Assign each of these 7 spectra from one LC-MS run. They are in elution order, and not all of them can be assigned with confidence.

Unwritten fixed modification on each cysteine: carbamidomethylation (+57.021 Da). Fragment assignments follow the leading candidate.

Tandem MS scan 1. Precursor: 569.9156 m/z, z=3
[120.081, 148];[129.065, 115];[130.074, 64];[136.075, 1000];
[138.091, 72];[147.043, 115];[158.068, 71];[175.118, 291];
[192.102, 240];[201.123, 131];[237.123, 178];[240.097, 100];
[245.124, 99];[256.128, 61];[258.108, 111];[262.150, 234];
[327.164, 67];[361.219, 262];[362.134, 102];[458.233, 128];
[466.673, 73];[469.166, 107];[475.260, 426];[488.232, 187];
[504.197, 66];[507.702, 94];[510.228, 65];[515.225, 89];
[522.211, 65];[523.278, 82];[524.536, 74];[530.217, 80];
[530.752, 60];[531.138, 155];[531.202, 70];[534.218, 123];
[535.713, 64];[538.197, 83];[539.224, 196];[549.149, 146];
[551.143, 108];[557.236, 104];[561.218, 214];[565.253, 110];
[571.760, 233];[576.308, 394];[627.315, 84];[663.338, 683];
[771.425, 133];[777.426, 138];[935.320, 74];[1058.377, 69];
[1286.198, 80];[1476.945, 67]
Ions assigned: none
Potential peptides: unidentified

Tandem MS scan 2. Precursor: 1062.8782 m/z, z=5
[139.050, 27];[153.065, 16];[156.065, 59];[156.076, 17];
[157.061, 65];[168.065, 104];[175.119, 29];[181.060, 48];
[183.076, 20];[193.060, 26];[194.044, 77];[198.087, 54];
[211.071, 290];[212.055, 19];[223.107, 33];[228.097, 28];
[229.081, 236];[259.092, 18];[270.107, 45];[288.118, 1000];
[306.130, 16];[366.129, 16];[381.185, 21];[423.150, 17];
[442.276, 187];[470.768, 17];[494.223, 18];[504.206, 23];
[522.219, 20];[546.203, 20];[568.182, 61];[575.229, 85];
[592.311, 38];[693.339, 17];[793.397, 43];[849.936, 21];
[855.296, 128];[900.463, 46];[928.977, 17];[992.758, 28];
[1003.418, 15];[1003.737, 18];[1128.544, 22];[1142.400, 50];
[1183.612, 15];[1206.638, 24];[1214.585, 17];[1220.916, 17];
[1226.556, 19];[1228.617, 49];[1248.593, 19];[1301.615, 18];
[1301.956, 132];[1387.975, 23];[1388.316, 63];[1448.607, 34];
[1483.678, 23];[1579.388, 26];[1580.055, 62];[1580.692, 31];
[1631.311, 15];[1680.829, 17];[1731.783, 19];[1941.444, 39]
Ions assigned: none
Potential peptides: none found

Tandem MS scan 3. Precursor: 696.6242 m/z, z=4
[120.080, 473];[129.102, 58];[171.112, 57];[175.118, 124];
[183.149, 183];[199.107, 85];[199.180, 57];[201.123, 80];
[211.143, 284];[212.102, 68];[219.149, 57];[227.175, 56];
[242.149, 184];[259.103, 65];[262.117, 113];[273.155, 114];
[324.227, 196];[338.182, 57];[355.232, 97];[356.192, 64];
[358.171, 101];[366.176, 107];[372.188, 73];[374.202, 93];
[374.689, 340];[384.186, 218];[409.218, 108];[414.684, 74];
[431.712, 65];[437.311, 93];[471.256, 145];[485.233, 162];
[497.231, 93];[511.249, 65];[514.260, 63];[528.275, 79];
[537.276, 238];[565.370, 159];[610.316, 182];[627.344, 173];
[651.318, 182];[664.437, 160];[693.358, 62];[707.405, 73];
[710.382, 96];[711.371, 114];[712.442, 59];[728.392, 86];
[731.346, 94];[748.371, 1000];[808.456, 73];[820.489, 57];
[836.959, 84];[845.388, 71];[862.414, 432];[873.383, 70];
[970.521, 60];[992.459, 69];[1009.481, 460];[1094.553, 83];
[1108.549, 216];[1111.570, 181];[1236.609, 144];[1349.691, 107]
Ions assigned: [(120.08, "imm(F)"), (171.11, "TP-28 internal"), (175.12, "y1"), (183.15, "PL-28 internal"), (199.11, "TP internal"), (199.18, "LI-28 internal"), (201.12, "b2"), (211.14, "PL internal"), (212.10, "NP internal"), (227.18, "LI internal"), (242.15, "LQ internal"), (259.10, "SGN internal"), (262.12, "FN internal"), (324.23, "PLI internal"), (338.18, "y2"), (355.23, "ILQ internal"), (358.17, "SGNV internal"), (366.18, "y7-17^2"), (372.19, "b4"), (374.69, "y7^2"), (384.19, "PTGQ internal"), (409.22, "y3"), (431.71, "y8^2"), (437.31, "PLIL internal"), (471.26, "b5"), (511.25, "b6-17"), (528.28, "b6"), (537.28, "y5"), (565.37, "PLILQ internal"), (610.32, "b7-17"), (627.34, "b7"), (651.32, "y6"), (664.44, "PLILQV internal"), (710.38, "b8-18"), (711.37, "b8-17"), (728.39, "b8"), (731.35, "y7-17"), (748.37, "y7"), (836.96, "y15^2"), (845.39, "y8-17"), (862.41, "y8"), (992.46, "y9-17"), (1009.48, "y9"), (1094.55, "b12-17"), (1108.55, "y10"), (1111.57, "b12"), (1236.61, "y11"), (1349.69, "y12")]
Potential peptides:
#1 ISGNVGVTPTGQPLILQVFNPNGAAYR (prob. 0.99)
Molecular formula: C125H199N35O37
Protein: PEFG-CTERM sorting domain-containing protein (NVIE_013530, A0A060HPV9)
Residues: 50-76

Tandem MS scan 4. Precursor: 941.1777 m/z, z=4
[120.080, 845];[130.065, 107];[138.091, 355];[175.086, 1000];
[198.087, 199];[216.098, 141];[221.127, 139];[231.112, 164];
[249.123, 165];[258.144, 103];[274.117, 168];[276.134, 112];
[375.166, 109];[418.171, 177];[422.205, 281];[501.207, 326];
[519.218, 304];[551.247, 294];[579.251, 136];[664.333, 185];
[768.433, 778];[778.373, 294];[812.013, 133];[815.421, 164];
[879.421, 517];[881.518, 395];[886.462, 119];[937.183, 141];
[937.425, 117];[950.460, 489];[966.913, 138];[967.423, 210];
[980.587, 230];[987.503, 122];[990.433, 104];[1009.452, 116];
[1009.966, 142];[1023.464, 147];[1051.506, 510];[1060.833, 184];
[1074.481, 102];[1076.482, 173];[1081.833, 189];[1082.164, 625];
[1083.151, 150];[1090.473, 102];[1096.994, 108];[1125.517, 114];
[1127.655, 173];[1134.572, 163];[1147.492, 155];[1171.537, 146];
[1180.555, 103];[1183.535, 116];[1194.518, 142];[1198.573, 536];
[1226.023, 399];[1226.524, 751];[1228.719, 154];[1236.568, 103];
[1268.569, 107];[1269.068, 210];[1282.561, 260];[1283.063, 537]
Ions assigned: none
Potential peptides: none found

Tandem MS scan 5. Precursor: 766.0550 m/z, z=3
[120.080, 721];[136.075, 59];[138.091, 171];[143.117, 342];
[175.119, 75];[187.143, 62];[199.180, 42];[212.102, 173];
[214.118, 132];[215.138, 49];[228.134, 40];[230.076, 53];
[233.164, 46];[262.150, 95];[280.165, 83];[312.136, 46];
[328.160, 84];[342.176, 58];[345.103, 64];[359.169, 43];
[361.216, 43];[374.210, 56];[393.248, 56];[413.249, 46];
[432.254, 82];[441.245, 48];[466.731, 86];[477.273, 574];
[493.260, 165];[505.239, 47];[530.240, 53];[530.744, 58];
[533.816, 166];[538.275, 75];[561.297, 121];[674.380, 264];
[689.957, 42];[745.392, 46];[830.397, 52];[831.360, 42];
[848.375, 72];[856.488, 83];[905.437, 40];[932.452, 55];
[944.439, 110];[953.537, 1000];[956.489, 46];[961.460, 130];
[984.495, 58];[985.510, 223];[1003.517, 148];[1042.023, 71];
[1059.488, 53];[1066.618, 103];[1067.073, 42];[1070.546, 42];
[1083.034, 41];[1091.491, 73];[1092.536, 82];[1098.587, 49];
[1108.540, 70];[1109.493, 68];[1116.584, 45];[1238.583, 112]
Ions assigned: none
Potential peptides: not identified

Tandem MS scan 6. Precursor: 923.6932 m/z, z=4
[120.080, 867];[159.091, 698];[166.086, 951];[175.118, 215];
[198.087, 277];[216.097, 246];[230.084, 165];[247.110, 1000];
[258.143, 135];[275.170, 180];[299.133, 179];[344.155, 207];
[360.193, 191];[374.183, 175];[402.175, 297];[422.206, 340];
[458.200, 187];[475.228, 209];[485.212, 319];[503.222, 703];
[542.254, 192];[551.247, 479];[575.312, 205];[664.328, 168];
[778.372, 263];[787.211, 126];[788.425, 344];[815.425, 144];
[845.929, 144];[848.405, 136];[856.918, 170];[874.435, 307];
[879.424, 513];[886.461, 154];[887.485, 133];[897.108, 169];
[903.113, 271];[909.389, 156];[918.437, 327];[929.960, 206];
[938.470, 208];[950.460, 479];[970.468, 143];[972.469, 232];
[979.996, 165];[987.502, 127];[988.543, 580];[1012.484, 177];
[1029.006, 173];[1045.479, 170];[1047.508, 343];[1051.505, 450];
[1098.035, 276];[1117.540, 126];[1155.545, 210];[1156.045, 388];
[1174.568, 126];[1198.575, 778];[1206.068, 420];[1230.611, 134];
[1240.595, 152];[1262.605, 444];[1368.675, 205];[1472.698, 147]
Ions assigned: [(120.08, "imm(F)"), (159.09, "imm(W)"), (198.09, "b3-18"), (216.10, "b3"), (258.14, "y2-17"), (275.17, "y2"), (344.16, "TGNA internal"), (374.18, "a4"), (402.18, "b4"), (422.21, "y3"), (475.23, "a5"), (485.21, "b5-18"), (503.22, "b5"), (542.25, "PTTGNA internal"), (551.25, "y4"), (664.33, "y5"), (778.37, "y6"), (815.43, "y7-64"), (879.42, "y7"), (886.46, "y8-64"), (950.46, "y8"), (987.50, "y9-64"), (1051.51, "y9"), (1198.58, "y10"), (1240.60, "b13-18"), (1368.68, "y12")]
Potential peptides:
#1 GSAWTPTTGNAITMTFIETGANTGIFTATNIEM[+15.9949]QK (prob. 0.90)
Molecular formula: C160H251N41O55S2
Protein: Uncharacterized protein (NVIE_016740, A0A060HS03)
Residues: 523-557

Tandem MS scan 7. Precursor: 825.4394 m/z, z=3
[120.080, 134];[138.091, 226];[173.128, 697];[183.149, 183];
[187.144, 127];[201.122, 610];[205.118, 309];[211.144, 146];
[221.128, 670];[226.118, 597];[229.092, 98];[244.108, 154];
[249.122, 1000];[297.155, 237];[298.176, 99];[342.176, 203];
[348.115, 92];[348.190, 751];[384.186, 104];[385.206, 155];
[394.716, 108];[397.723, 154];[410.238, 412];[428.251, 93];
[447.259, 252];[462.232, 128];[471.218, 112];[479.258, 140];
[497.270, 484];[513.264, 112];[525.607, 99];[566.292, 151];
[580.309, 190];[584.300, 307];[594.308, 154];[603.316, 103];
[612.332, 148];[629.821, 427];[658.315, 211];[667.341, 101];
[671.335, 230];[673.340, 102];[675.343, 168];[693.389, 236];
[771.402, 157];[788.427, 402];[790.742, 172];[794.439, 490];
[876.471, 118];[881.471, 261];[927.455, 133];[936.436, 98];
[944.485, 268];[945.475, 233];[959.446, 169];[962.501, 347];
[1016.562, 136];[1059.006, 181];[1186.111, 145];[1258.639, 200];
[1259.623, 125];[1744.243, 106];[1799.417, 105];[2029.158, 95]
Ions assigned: [(120.08, "imm(F)"), (205.12, "y2"), (221.13, "a2"), (249.12, "b2"), (297.16, "PQA internal"), (298.18, "LSP internal"), (342.18, "NNI internal"), (348.19, "b3"), (384.19, "SPQA internal"), (385.21, "ISSP internal"), (410.24, "PQAL internal"), (447.26, "b4"), (497.27, "PQALS internal"), (658.32, "b6-17"), (675.34, "b6"), (771.40, "b7-17"), (788.43, "b7"), (944.49, "b9-18"), (1016.56, "y10"), (1258.64, "b12")]
Potential peptides:
#1 TFVVNNISSPQALSPIAQSTITVS (prob. 0.90)
Molecular formula: C109H180N28O37
Protein: Uncharacterized protein (NVIE_016740, A0A060HS03)
Residues: 1179-1202

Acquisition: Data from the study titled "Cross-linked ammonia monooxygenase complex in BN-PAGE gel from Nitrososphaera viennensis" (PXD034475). Sample from Nitrososphaera viennensis EN76. Membranes from ultracentrifugation, DDM extraction, BN-PAGE; AMO band cut and cross-linked in-gel with DSSO, trypsin digestion; nano-LC (UltiMate 3000 RSLC) on Q Exactive HF-X, with or without FAIMS at CV -40/-55/-70 V. Experimental condition: strain: EN76; material: membrane protein complex (ammonia monooxygenase band); treatment: DSSO cross-linking; medium: freshwater medium with ammonium chloride and pyruvate, continuous culture; extract: DDM membrane extract, BN-PAGE band 7. Proteins were digested with trypsin. The fragmentation method was HCD.